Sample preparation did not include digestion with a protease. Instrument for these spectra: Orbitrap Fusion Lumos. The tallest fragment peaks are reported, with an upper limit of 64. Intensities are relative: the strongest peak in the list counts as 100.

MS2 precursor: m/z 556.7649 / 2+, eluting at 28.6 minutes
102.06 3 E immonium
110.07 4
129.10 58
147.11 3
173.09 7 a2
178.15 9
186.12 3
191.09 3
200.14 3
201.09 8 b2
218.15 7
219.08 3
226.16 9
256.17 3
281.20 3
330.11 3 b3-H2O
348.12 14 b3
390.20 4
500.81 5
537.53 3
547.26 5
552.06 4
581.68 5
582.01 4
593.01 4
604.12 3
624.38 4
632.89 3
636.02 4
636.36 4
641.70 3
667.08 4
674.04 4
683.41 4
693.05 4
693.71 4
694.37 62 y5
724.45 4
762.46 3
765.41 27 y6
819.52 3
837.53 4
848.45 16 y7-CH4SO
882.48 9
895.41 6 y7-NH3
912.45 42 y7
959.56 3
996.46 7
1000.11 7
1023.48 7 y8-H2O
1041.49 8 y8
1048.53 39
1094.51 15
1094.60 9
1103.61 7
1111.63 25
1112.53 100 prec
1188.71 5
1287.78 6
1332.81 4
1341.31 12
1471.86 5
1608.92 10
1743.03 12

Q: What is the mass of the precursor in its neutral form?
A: It is 1111.515 Da, since (m/z − 1.00728) × 2 gives that value.

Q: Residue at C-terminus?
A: Arginine, symbol R.

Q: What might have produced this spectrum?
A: AEM[Oxidation]APYMKR (99%)